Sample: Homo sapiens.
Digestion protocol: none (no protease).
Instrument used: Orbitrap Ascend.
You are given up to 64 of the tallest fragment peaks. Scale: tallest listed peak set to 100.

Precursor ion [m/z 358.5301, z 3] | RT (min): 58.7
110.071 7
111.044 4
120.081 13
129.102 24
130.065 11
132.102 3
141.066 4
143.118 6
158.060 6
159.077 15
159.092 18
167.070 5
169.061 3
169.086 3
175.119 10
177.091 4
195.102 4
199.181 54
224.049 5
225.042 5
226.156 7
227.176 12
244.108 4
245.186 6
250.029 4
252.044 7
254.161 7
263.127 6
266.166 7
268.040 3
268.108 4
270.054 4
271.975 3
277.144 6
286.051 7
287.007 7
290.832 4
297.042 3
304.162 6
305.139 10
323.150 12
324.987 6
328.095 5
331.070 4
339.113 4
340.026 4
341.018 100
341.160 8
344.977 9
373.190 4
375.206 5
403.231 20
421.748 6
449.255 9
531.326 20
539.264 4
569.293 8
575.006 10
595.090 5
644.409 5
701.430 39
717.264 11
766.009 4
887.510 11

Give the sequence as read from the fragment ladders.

Precursor: m/z 358.5301; charge: 3+; neutral mass: 1072.568 Da.

y ladder from the C-terminus, baseline water + proton = 19.018:
y1 175.119: +156.101 = R
y2 304.162: +129.043 = E
y3 403.231: +99.069 = V
y4 531.326: +128.095 = K
y5 644.409: +113.083 = L/I
y6 701.430: +57.021 = G
y7 887.510: +186.080 = W
Final y -> MH+: 186.07 = a gap that fits W, or A + D, or E + G (order open)

Together the steps give [186.07 Da]WGLKVER, with each open stretch written as its mass. Mass does not tell L from I, so L stands for either.

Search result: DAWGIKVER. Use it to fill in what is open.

- DA: calculated 186.064, observed 186.07
Whole peptide: calculated 1072.567 Da, measured 1072.568.

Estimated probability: 99%
Assigned peaks:
- y6+, 701.430
- y4+, 531.326
- y3+, 403.231
- immonium W, 159.092
- a2+, 159.077
- y7+, 887.510
- y1+, 175.119
- y4++, 266.166
- y2+, 304.162
- y5+, 644.409
- b2-H2O+, 169.061